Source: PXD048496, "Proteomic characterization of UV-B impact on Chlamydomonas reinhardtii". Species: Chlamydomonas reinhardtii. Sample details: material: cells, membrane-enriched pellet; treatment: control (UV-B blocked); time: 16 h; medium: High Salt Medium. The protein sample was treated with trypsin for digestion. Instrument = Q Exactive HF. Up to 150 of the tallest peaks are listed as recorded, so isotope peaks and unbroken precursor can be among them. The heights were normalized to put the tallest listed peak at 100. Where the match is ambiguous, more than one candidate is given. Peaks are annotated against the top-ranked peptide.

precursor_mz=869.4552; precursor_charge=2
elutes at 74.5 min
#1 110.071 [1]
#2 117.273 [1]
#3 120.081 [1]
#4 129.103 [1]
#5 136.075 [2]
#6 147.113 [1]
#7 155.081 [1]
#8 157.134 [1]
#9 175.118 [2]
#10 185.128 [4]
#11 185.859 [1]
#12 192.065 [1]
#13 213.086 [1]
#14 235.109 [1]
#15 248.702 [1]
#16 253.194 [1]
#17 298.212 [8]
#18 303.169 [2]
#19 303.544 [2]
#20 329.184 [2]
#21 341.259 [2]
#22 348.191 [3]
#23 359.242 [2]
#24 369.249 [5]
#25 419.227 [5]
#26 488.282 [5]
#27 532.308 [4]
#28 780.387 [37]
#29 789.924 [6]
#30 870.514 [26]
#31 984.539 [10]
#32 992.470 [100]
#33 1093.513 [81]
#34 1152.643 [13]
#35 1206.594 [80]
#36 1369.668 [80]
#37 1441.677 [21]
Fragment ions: 136.08 = Y immonium, 157.13 = a2, 175.12 = y1, 185.13 = b2, 213.09 = internal PD, 235.11 = internal AY, 298.21 = b3, 348.19 = internal LAY, 359.24 = y3, 369.25 = b4, 488.28 = y4, 532.31 = b5, 780.39 = y6, 992.47 = y8, 1093.51 = y9, 1206.59 = y10, 1369.67 = y11
First choice: ALLAYITPDYEEIAR
Conf.: 0.99
Calculated monoisotopic mass: 1736.8985 Da
Mass error: -1.5 ppm
Explained intensity: 82%
From protein: AAA+ ATPase domain-containing protein (CHLRE_07g352350v5, A0A2K3DLF7)
Organism: Chlamydomonas reinhardtii
Neutral mass: 1736.896 Da